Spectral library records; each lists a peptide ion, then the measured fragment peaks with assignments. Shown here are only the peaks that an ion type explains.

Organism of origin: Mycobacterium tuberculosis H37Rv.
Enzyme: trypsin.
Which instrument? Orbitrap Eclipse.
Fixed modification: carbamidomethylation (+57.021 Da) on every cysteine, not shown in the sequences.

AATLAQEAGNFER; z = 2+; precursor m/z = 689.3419
1021.468, 100% <y9>
693.333, 71% <y6>
950.432, 70% <y8>
822.376, 63% <y7>
226.119, 48% <b3-H2O>
244.130, 43% <b3>
175.119, 41% <y1>
622.296, 39% <y5>
933.408, 29% <y8-NH3>
187.144, 29% <int TL-CO>
339.203, 18% <b4-H2O>
1134.552, 16% <y10>
215.139, 13% <int TL>
143.082, 13% <b2>
115.087, 13% <a2>
120.081, 12% <imm. F>
932.423, 12% <y8-H2O>
200.103, 11% <int AQ>
1004.446, 10% <y9-NH3>
804.366, 10% <y7-H2O>
451.232, 9% <y3>
565.274, 8% <y4>
357.214, 8% <b4>
410.240, 7% <b5-H2O>
329.146, 7% <int AQE>
304.163, 7% <y2>
197.129, 6% <int TL-H2O>
173.092, 6% <int AT>
466.715, 6% <y8-H2O++>
329.218, 6% <a4>
680.334, 6% <parent-H2O++>
155.081, 5% <int AT-H2O>
185.128, 5% <int LA>
605.271, 5% <y5-NH3>
158.092, 5% <y1-NH3>
287.135, 5% <y2-NH3>
Confidence: confident

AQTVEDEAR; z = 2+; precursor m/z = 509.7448
819.387, 100% <y7>
619.271, 42% <y5>
718.337, 33% <y6>
200.103, 26% <b2>
183.076, 21% <b2-NH3>
490.227, 17% <y4>
246.156, 15% <y2>
175.119, 15% <y1>
930.425, 9% <y8-NH3>
465.224, 9% <y8-H2O++>
375.203, 9% <y3>
283.140, 8% <b3-H2O>
501.234, 7% <parent-NH3++>
801.369, 7% <y7-H2O>
301.151, 5% <b3>
112.087, 3% <imm. R-NH3>
Confidence: confident

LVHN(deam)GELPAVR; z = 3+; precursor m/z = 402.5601
442.277, 100% <y4>
345.225, 51% <y3>
175.119, 49% <y1>
221.643, 33% <y4++>
439.157, 27% <int HN(deam)GE>
110.071, 27% <imm. H>
350.219, 21% <b3>
651.309, 18% <b6>
274.188, 13% <y2>
425.251, 13% <y4-NH3>
169.097, 12% <int PA>
257.161, 11% <y2-NH3>
141.103, 10% <int PA-CO>
158.092, 10% <y1-NH3>
253.093, 9% <int HN(deam)>
310.115, 8% <int HN(deam)G>
623.313, 7% <a6>
522.265, 7% <b5>
237.135, 6% <int VH>
143.118, 6% <int AV-CO>
328.198, 6% <y3-NH3>
332.209, 5% <b3-H2O>
268.166, 4% <int PAV>
302.099, 3% <int N(deam)GE>
171.114, 3% <int AV>
185.165, 3% <a2>
633.299, 3% <b6-H2O>
555.365, 2% <y5>
764.393, 2% <b7>
Confidence: probable